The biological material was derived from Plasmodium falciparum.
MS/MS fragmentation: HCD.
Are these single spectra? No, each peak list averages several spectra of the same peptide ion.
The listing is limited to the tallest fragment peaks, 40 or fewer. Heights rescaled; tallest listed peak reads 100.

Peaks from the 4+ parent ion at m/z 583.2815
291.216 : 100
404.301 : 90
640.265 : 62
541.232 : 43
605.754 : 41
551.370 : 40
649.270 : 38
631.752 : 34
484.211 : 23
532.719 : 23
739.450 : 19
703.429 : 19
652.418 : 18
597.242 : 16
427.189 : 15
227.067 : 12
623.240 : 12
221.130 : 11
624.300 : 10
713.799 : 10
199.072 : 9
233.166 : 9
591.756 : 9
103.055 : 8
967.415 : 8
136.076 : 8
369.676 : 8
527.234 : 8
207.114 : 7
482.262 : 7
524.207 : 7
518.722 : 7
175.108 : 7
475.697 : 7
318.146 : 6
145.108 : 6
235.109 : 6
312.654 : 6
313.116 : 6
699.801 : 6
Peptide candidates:
- [+144.1021]-NNHNNDNNESFFSTFIK[+144.1021] (prob. 99%)
PTMs: an iTRAQ 4-plex tag on the N-terminus and an iTRAQ 4-plex tag on K17
Bonds covered: 12 of 16
Stretches of unproven order: N1-N4
Identified fragments: 145.108 tag ion, 207.114 internal-SF-CO, 235.109 internal-SF, 291.216 y(1), 312.654 b(4)²⁺, 369.676 b(5)²⁺, 404.301 y(2), 427.189 b(6)²⁺, 475.697 b(7)-NH3²⁺, 482.262 a(3), 484.211 b(7)²⁺, 532.719 b(8)-NH3²⁺, 541.232 b(8)²⁺, 551.370 y(3), 597.242 b(9)-NH3²⁺, 605.754 b(9)²⁺, 624.300 b(4), 640.265 b(10)-H2O²⁺, 649.270 b(10)²⁺, 652.418 y(4), 713.799 b(11)-H2O²⁺, 739.450 y(5), 967.415 b(7)